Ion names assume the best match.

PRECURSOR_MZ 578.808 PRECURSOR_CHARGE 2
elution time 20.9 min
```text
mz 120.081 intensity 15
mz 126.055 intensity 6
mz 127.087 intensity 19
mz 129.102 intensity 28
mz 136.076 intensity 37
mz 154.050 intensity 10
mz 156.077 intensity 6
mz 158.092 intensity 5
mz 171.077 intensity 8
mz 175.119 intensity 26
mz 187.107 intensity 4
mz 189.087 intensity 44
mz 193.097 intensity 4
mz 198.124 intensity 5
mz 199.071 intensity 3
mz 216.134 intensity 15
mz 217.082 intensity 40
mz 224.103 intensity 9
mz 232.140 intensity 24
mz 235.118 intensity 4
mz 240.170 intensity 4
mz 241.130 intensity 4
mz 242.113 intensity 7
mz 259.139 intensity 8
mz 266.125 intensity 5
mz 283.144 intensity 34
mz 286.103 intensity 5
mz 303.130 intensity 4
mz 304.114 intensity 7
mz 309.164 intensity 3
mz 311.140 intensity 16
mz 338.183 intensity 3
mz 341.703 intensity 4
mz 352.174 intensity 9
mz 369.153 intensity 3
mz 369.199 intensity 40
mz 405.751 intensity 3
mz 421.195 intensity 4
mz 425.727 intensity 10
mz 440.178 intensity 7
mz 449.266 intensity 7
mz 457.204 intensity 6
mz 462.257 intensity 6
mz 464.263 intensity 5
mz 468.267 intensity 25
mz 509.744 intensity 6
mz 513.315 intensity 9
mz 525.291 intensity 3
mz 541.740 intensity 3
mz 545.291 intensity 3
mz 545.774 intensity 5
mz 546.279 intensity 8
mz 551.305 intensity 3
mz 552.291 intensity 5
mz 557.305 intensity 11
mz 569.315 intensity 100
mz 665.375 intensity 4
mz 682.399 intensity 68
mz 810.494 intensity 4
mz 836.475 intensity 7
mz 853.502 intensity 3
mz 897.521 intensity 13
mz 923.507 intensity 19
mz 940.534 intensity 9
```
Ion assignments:
175.119	y1 +R
232.140	y2 +G
369.199	y3 +H
468.267	y4 +V
569.315	y5 +T
682.399	y6 +I
341.703	y6²⁺
853.502	y7 +K(+43.01)
940.534	y8 +S
217.082	b2 +SE
304.114	b3 +S
158.092	y1-NH3
352.174	y3-NH3
551.305	y5-H2O
552.291	y5-NH3
665.375	y6-NH3
836.475	y7-NH3
923.507	y8-NH3
462.257	y8-NH3²⁺
199.071	b2-H2O
286.103	b3-H2O
457.204	b4-H2O
189.087	a2
241.130	internal SK(+43.01)-H2O
259.139	internal SK(+43.01)
338.183	internal TVH
Proposed sequence: SESK(+43.01)ITVHGR
Confidence: 0.90
Modifications: carbamylation on K4; Formula: C47H81N17O17; Monoisotopic mass: 1155.5996 Da; Cleavages seen: 8 of 9; Protein match: RNA helicase (PTSG_11191, F2USP3); Species: Salpingoeca rosetta; Measured neutral mass: 1155.601 Da; Order not shown by the fragments: S1-E2

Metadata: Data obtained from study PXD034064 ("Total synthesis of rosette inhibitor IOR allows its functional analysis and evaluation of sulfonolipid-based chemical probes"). Proteolytic enzyme: trypsin.